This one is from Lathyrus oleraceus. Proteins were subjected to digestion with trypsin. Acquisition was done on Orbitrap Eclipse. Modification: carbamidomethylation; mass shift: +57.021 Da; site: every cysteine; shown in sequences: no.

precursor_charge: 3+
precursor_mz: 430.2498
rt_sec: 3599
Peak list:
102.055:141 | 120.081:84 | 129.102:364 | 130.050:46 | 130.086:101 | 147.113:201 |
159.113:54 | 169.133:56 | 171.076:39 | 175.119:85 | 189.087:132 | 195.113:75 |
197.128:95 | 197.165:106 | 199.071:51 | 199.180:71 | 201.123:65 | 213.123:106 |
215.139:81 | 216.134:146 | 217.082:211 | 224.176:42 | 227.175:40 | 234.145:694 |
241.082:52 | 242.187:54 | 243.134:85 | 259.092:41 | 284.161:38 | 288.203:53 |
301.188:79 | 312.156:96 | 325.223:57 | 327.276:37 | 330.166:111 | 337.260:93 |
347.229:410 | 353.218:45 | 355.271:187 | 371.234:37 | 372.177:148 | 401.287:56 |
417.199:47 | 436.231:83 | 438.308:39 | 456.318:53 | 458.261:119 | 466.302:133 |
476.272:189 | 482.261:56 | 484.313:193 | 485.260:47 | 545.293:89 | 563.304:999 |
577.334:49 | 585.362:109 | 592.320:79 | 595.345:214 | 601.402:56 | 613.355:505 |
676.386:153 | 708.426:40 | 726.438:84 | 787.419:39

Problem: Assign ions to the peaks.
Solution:
563.304 → y(5)+
234.145 → y(2)+
613.355 → b(5)+
347.229 → y(3)+
129.102 → y(1)-H2O+
595.345 → b(5)-H2O+
217.082 → internal SE
147.113 → y(1)+
484.313 → b(4)+
476.272 → y(4)+
355.271 → b(3)+
676.386 → y(6)+
372.177 → internal IEE
216.134 → y(2)-H2O+
102.055 → imm. E
466.302 → b(4)-H2O+
189.087 → internal SE-CO
458.261 → y(4)-H2O+
330.166 → internal ELS
585.362 → a(5)+
130.086 → y(1)-NH3+
312.156 → internal ELS-H2O
337.260 → b(3)-H2O+
545.293 → y(5)-H2O+
243.134 → internal IE
726.438 → b(6)+
215.139 → internal IE-CO
199.180 → internal LI-CO
201.123 → internal LS
169.133 → b(3)-H2O++
242.187 → b(2)+
456.318 → a(4)+
241.082 → internal EE-H2O
199.071 → internal SE-H2O
485.260 → internal LIEE
417.199 → internal SELS
224.176 → b(2)-H2O+
259.092 → internal EE
227.175 → internal LI
708.426 → b(6)-H2O+
787.419 → y(7)-H2O+
327.276 → a(3)+

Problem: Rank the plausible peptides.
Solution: KLIEELSELSK (almost certain, 99%)

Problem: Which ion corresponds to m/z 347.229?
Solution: The peak at m/z 347.229 comes from y(3)+, that is, the last 3 residues (LSK), charge 1+.

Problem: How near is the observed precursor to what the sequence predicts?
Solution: By calculation the m/z is 430.2501, which means an error of -0.8 ppm.

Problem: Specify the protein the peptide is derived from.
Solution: Chaperone protein dnaJ A6 (KIW84_052724, A0A9D4WQT0, Pisum sativum), residues 510 to 520.

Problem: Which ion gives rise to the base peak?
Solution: The signal at m/z 563.304 corresponds to y(5)+, namely the last 5 residues (SELSK), charge 1+.